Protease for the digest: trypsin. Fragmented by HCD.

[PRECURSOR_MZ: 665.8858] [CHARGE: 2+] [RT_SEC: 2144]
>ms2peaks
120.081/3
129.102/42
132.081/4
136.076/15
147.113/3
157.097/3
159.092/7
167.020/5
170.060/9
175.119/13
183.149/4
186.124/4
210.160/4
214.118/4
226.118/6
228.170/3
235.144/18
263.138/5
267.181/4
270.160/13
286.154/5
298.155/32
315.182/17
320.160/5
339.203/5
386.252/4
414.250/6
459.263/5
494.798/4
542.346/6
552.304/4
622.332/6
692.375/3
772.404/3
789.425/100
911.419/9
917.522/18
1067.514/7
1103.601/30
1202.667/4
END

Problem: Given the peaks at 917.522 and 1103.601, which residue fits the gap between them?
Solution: The gap comes to 186.079. The residue that fits is tryptophan (W), residue mass 186.079.

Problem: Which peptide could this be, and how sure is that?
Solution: KVWKPQLFER
Confidence: high

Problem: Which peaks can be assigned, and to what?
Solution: 789.425 is y6, 1103.601 is y8, 917.522 is y7, 315.182 is internal-WK, 175.119 is y1, 159.092 is Imm-W, 226.118 is internal-PQ, 414.250 is b3, 542.346 is b4, 286.154 is y2-18, 459.263 is y7^2, 339.203 is internal-PQL, 1202.667 is y9, 210.160 is b2-18, 552.304 is y8^2, 386.252 is a3, 120.081 is Imm-F, 692.375 is y5, 228.170 is b2, 772.404 is y6-17

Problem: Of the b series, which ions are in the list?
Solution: b2, b3 and b4.

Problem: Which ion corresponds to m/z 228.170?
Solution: m/z 228.170: b2, the first 2 residues (KV), charge 1+.

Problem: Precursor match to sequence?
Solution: By calculation the m/z is 665.8851, which means an error of +1.0 ppm.